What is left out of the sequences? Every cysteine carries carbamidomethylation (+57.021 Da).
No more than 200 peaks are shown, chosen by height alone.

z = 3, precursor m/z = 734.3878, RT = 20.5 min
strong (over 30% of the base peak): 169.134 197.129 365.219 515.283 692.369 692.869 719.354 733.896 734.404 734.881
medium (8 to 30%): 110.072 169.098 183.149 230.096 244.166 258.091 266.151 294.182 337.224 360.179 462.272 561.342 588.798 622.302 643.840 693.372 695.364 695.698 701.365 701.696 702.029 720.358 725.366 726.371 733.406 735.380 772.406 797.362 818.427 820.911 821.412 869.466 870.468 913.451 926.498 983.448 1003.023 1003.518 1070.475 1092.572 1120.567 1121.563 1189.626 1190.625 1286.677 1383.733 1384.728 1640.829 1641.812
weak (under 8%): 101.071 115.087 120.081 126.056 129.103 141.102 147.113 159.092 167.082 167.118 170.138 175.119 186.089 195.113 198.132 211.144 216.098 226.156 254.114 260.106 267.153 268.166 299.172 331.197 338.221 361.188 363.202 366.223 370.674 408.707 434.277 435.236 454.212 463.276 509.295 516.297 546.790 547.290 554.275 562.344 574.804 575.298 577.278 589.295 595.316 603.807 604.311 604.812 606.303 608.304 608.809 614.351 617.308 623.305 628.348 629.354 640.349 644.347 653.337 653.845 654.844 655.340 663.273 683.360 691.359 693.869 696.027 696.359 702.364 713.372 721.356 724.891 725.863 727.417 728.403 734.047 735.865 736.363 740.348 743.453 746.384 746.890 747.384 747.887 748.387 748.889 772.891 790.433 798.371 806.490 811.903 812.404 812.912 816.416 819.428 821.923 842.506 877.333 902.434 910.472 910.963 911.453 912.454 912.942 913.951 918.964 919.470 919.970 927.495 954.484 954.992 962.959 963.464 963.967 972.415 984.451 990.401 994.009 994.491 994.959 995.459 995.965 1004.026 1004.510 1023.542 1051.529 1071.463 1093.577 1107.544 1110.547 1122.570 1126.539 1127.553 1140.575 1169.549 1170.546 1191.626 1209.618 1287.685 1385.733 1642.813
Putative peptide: VPPAPVPCPPPS[Dehydrated]PGPSAVPSSPK [0.90]
Calculated monoisotopic mass: 2200.1351 Da
Intensity explained: 58%
Backbone bonds with an ion: 18 of 22
Precursor neutral mass: 2200.142 Da
Peak assignments: y15++ at 692.369; y15++ isotope at 692.869; a2 at 169.134; b2 at 197.129; y5 at 515.283; b4 at 365.219; y13 at 1189.626; y15++ 2nd isotope at 693.372; internal PPA at 266.151; b5 at 462.272; y15 at 1383.733; y9 at 869.466; internal PC at 258.091; y22+++ at 701.365; y10 at 926.498; b6 at 561.342; b8 at 818.427; y2 at 244.166; y15 isotope at 1384.728; y12 at 1092.572; y13 isotope at 1190.625; y17++ at 820.911; a4 at 337.224; y22+++ isotope at 701.696; b3 at 294.182; y9 isotope at 870.468; y17++ isotope at 821.412; y14++ at 643.840; y21++ isotope at 1003.518; y22+++ 2nd isotope at 702.029; y21++ at 1003.023; internal PA at 169.098; y14 at 1286.677; internal PC-CO at 230.096; internal PAPVPC at 622.302; y17 at 1640.829; y10 isotope at 927.495; y19++ isotope at 919.470; b8 isotope at 819.428; y12 isotope at 1093.577; y19++ at 918.964; y15++ 3rd isotope at 693.869; y15 2nd isotope at 1385.733; b4 isotope at 366.223; internal PP at 195.113; y9++ at 435.236; y14++ isotope at 644.347; internal PVPC at 454.212; y21++ 2nd isotope at 1004.026; y17-NH3++ at 812.404; internal PPAP at 363.202; y14 isotope at 1287.685; y1-H2O at 129.103; b5 isotope at 463.276; y13 2nd isotope at 1191.626; y17-H2O++ at 811.903; y22+++ 3rd isotope at 702.364; a2 isotope at 170.138; y20++ at 954.484; b2 isotope at 198.132; internal PS[Dehydrated] at 167.082; b6 isotope at 562.344; y11 at 1023.542; y3 at 331.197; y13++ at 595.316; y15-H2O++ at 683.360; y12++ at 546.790; internal PA-CO at 141.102; a8 at 790.433; y21-H2O++ at 994.009; y19++ 2nd isotope at 919.970; a5 at 434.277; y22++ at 1051.529; y1 at 147.113; y6 at 614.351; y12++ isotope at 547.290; y17-NH3++ isotope at 812.912; internal APV at 268.166; internal PPA isotope at 267.153; internal PP-CO at 167.118; y21-NH3++ at 994.491; y20++ isotope at 954.992; y2-H2O at 226.156; internal PPPS[Dehydrated] at 361.188; internal PAPVPC isotope at 623.305

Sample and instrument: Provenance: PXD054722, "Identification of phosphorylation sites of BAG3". Material from Homo sapiens was analysed. Recorded for this sample: strain: HEK293; material: cells; genotype: BAG3-FLAG + empty Myc vector; extract: anti-FLAG immunoprecipitate, BAG3 gel band, trypsin digest. The protease used was trypsin. Mass spectrometer Q Exactive, fragmentation HCD.